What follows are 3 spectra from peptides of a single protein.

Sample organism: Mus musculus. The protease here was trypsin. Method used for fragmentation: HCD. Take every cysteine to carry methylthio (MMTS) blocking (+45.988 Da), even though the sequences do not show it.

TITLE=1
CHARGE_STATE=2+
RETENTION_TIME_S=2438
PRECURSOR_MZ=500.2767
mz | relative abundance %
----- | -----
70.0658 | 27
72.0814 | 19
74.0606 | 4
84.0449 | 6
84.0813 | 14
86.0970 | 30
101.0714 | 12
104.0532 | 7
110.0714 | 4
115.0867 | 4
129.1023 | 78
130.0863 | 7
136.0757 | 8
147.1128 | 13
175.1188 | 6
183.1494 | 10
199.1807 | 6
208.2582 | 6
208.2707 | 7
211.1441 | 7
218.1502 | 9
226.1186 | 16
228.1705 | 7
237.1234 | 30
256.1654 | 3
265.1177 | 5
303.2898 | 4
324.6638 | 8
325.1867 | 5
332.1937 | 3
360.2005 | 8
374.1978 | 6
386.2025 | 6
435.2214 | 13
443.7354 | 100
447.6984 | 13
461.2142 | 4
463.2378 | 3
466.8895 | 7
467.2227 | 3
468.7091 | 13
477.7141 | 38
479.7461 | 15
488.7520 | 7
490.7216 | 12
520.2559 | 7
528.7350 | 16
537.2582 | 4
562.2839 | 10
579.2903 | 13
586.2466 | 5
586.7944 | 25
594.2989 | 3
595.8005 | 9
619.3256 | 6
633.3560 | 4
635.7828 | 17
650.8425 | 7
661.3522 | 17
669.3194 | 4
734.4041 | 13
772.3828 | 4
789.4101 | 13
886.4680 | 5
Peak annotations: 147.1128 y1 +K; 218.1502 y2 +A; 562.2839 y5 +SQE; 661.3522 y6 +V; 789.4101 y7 +Q; 886.4680 y8 +P; 443.7354 y8++; 211.1441 b2 +IP; 129.1023 y1-H2O; 130.0863 y1-NH3; 772.3828 y7-NH3; 386.2025 y7-H2O++; 435.2214 y8-NH3++; 183.1494 a2; 325.1867 PQV internal; 669.3194 PQVSQE internal; 70.0658 immonium P; 72.0814 immonium V; 84.0449 immonium E-H2O; 84.0813 immonium K-NH3; 86.0970 immonium L/I; 101.0714 immonium Q
Possible peptides:
1. IPQVSQEAK (very high)

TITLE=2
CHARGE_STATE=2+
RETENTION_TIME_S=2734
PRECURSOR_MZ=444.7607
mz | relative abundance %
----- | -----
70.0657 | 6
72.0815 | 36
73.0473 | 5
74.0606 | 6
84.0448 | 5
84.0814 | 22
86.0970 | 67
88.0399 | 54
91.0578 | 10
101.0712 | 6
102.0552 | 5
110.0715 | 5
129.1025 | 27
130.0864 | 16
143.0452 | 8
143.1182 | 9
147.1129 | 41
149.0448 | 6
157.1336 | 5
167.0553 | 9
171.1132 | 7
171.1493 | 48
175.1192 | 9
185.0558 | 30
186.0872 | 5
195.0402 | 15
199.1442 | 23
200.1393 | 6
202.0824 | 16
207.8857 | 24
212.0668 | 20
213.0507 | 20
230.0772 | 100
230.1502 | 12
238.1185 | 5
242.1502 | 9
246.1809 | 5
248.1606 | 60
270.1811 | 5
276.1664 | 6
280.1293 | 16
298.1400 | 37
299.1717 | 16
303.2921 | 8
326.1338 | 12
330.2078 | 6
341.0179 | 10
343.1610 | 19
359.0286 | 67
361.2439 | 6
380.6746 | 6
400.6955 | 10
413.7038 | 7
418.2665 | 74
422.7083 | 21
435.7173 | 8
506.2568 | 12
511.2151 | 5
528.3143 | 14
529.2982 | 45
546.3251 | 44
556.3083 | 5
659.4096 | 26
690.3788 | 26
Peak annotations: 175.1192 y1 +R; 276.1664 y2 +T; 506.2568 y4 +TE; 690.3788 y6 +AI; 199.1442 b2 +VV; 270.1811 b3 +A; 171.1493 a2; 72.0815 immonium V; 74.0606 immonium T; 84.0448 immonium E-H2O; 86.0970 immonium L/I; 102.0552 immonium E
Possible peptides:
1. VVAITETR (high)

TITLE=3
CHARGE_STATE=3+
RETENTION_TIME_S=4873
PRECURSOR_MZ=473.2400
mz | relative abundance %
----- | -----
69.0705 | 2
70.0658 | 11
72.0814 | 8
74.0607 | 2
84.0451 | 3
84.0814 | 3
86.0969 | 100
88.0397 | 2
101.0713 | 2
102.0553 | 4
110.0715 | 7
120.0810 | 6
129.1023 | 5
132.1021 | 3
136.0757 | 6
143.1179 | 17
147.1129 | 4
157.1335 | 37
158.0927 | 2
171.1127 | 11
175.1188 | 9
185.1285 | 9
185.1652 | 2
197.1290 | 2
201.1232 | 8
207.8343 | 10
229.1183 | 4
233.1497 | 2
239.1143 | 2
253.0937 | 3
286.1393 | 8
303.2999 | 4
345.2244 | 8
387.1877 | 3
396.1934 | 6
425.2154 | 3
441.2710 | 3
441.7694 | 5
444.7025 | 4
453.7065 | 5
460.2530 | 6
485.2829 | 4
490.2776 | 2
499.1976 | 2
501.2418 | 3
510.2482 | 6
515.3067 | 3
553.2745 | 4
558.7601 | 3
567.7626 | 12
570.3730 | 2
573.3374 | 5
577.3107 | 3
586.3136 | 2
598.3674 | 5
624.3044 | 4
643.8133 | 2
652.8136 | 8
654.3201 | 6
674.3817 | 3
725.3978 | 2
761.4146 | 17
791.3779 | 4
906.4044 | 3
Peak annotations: 175.1188 y1 +R; 425.2154 y3 +SY; 553.2745 y4 +Q; 654.3201 y5 +T; 791.3779 y6 +H; 396.1934 y6++; 906.4044 y7 +D; 453.7065 y7++; 510.2482 y8++ +I; 567.7626 y9++ +D; 624.3044 y10++ +I; 652.8136 y11++ +G; 171.1127 b2 +LG; 158.0927 y1-NH3; 387.1877 y6-H2O++; 444.7025 y7-H2O++; 501.2418 y8-H2O++; 558.7601 y9-H2O++; 643.8133 y11-H2O++; 143.1179 a2; 201.1232 ID-CO internal; 229.1183 ID internal; 239.1143 HT internal; 253.0937 DH internal; 286.1393 GID internal; 74.0607 immonium T; 84.0451 immonium Q-NH3; 86.0969 immonium L/I; 88.0397 immonium D; 101.0713 immonium Q; 110.0715 immonium H; 136.0757 immonium Y
Possible peptides:
1. LGIDIDHTQSYR (very high)

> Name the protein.
Msx2-interacting protein (Spen, Q62504).